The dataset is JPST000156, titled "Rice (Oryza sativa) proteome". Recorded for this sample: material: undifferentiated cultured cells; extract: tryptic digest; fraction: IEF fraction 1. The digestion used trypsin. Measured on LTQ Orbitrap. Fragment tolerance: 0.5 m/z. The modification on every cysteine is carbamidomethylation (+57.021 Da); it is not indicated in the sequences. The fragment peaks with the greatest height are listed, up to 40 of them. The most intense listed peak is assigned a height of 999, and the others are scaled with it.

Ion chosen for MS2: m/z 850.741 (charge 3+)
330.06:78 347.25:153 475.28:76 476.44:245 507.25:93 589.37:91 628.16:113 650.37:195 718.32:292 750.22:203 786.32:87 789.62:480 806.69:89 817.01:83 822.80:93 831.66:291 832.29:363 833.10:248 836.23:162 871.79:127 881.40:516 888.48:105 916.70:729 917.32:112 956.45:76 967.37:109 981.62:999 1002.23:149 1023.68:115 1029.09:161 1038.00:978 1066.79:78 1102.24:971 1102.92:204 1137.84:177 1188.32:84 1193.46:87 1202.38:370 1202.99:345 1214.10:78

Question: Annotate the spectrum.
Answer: 347.25 is y3, 476.44 is y4, 507.25 is b9²⁺, 589.37 is y5, 718.32 is y6, 789.62 is y7, 832.29 is b14²⁺, 881.40 is b15²⁺, 888.48 is y8, 916.70 is b16²⁺, 981.62 is b17²⁺, 1029.09 is b18-H2O²⁺, 1038.00 is b18²⁺, 1102.92 is b19²⁺, 1202.38 is b21²⁺

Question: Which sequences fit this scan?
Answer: DGLRELEEAEIDEYVAEIEAEK
Match confidence: 99%

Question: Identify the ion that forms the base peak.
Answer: m/z: 981.62 | Ion: b17²⁺ | Description: the first 17 residues (DGLRELEEAEIDEYVAE), charge 2+

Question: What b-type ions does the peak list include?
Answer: b9, b14, b15, b16, b17, b18, b19 and b21.